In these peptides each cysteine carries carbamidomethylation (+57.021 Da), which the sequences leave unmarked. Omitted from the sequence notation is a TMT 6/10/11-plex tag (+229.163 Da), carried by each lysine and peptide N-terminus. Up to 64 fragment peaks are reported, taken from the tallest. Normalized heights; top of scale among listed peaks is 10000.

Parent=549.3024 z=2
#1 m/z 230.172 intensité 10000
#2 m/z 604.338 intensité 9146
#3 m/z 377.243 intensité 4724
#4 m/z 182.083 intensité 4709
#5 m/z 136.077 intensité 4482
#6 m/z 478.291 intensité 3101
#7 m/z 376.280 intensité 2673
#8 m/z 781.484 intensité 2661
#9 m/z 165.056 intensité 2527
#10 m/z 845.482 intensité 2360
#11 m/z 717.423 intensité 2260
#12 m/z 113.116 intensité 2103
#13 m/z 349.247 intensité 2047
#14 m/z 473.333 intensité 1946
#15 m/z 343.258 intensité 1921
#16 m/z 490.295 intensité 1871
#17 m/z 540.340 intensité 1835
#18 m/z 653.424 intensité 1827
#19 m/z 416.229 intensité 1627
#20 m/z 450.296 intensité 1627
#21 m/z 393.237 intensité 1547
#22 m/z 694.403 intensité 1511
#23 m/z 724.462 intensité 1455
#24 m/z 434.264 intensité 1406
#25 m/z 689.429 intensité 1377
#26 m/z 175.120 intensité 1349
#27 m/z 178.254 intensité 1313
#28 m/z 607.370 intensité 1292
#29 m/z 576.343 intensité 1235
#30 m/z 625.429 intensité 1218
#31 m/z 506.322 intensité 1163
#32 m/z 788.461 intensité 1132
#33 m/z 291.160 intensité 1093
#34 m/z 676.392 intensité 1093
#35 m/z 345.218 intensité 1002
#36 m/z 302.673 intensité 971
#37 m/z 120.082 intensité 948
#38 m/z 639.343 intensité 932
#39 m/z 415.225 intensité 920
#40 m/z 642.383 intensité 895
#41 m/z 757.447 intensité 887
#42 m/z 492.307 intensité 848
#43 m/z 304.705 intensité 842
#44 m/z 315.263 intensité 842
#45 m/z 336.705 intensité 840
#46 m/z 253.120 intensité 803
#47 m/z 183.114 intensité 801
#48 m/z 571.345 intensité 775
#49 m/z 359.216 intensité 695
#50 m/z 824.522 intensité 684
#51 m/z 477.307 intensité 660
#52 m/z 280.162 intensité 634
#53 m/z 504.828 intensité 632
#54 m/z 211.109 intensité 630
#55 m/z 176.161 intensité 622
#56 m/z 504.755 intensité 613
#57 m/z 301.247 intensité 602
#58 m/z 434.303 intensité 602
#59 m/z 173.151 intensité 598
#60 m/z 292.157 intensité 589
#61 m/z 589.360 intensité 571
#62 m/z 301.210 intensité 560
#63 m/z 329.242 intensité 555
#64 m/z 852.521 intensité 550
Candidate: LM(ox)NLAGAY
Est. probability: 99%
Calculated mass: 1096.5790 Da
Mass error: +10.3 ppm
From protein: Threonine--tRNA ligase (thrS, B8FZH0)
Protein positions: 198-205
Organism: Desulfitobacterium hafniense
Residues the ladder does not order: none
Fragment assignments: Y immonium (136.077) | y1 (182.083) | whole tag (230.172) | y2 (253.120) | a1 (315.263) | b1 (343.258) | b2 (490.295) | b3-CH4SO (540.340) | a3 (576.343) | b3 (604.338) | b4-CH4SO (653.424) | a4 (689.429) | b4 (717.423) | b5-CH4SO (724.462) | b6-CH4SO (781.484) | b5 (788.461) | b6 (845.482) | b7-CH4SO (852.521)

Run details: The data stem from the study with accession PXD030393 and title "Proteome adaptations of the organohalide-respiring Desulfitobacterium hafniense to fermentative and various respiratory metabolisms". The sample was sourced from Desulfitobacterium hafniense DCB-2. Experimental condition: strain: DCB-2; material: cells; extract: OFF-Gel peptide fraction; fraction: 07. Protein digestion was performed with trypsin. Precursors were fragmented using HCD; instrument: Orbitrap Fusion Lumos.